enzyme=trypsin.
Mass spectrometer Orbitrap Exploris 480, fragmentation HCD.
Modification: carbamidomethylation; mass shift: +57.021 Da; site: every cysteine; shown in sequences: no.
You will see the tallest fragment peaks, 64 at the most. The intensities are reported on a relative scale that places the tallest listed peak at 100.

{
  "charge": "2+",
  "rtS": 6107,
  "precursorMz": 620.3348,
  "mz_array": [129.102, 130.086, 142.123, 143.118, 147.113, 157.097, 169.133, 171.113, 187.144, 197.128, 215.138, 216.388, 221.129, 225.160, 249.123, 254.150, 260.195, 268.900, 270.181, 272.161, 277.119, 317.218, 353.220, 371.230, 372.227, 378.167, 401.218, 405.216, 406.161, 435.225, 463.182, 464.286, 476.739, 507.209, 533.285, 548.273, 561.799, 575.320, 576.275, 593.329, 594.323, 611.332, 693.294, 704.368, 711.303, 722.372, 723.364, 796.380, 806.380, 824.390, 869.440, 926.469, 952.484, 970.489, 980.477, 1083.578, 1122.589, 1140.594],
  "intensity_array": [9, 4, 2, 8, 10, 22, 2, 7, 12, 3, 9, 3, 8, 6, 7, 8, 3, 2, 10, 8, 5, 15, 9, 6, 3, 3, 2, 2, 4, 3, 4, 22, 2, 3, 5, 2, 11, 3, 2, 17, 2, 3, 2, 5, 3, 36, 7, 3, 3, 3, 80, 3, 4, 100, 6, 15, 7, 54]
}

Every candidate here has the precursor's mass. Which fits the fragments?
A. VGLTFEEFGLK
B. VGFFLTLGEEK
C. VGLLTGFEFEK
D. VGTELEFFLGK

A, that is, VGLTFEEFGLK.

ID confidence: 99%
Peak labels: 129.102 is a2 | 130.086 is y1-NH3 | 143.118 is GL-CO internal | 147.113 is y1 | 157.097 is b2 | 171.113 is GL internal | 187.144 is LT-CO internal | 197.128 is LT-H2O internal | 215.138 is LT internal | 221.129 is TF-CO internal | 249.123 is TF internal | 254.150 is GLT-H2O internal | 260.195 is y2 | 270.181 is b3 | 272.161 is GLT internal | 277.119 is FE internal | 317.218 is y3 | 353.220 is b4-H2O | 371.230 is b4 | 378.167 is TFE internal | 406.161 is FEE internal | 435.225 is y7^2 | 463.182 is EEFG internal | 464.286 is y4 | 476.739 is y8-H2O^2 | 507.209 is TFEE internal | 533.285 is y9-H2O^2 | 561.799 is y10-H2O^2 | 575.320 is y5-H2O | 593.329 is y5 | 611.332 is precursor-H2O^2 | 704.368 is y6-H2O | 722.372 is y6 | 869.440 is y7 | 952.484 is y8-H2O | 970.489 is y8 | 980.477 is b9 | 1083.578 is y9 | 1122.589 is y10-H2O | 1140.594 is y10